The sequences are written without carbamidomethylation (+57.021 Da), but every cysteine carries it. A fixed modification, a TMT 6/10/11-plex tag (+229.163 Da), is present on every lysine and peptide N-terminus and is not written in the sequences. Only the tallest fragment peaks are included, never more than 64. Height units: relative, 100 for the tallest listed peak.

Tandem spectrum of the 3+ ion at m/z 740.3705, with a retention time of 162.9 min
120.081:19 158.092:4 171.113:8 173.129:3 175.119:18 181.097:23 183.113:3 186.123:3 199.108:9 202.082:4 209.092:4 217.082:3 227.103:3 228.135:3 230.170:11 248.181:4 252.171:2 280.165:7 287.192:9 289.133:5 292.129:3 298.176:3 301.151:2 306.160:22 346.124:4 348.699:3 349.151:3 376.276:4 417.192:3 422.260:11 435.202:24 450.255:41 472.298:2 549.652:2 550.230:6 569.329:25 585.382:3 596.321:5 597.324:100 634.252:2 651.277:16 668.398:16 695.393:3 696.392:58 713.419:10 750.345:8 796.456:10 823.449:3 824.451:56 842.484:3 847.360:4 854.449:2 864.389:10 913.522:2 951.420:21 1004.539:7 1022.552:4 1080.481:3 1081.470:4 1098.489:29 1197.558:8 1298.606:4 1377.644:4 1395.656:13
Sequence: GYFVQPTVFSNVTDEMR
Posterior probability: 99%
Mods: only the fixed ones
Error: -1.6 ppm
Share of listed intensity explained: 91%
Bonds covered: 16 of 16
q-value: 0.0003
Observed mass: 2218.090 Da
Residues the ladder does not order: none
Peak assignments: F immonium = 120.081; y1-NH3 = 158.092; internal PT-CO = 171.113; y1 = 175.119; internal PT-H2O = 181.097; internal PT = 199.108; internal SN = 202.082; internal TD = 217.082; internal VQ = 228.135; intact tag = 230.170; internal PTV-H2O = 280.165; b1 = 287.192; y2-NH3 = 289.133; internal PTV = 298.176; internal SNV = 301.151; y2 = 306.160; internal TDE = 346.124; internal FSN = 349.151; y3-H2O = 417.192; a2 = 422.260; y3 = 435.202; b2 = 450.255; y4 = 550.230; a3 = 569.329; b3 = 597.324; y5-NH3 = 634.252; y5 = 651.277; a4 = 668.398; b4 = 696.392; y6 = 750.345; a5 = 796.456; b5 = 824.451; y7-NH3 = 847.360; y7 = 864.389; y8 = 951.420; b7-H2O = 1004.539; b7 = 1022.552; y9-H2O = 1080.481; y9-NH3 = 1081.470; y9 = 1098.489; y10 = 1197.558; y11 = 1298.606; y12-H2O = 1377.644; y12 = 1395.656

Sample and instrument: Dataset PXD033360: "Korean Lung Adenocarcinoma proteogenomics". Derived from Homo sapiens. The sample: material: lung tissue; clinical group: never-smoker lung adenocarcinoma without EGFR or ALK alteration; extract: tryptic peptides, high-pH reversed-phase fraction, global proteome; fraction: 6. Digestion was done with trypsin. The mass spectrometer used was Q Exactive, with HCD as the fragmentation method.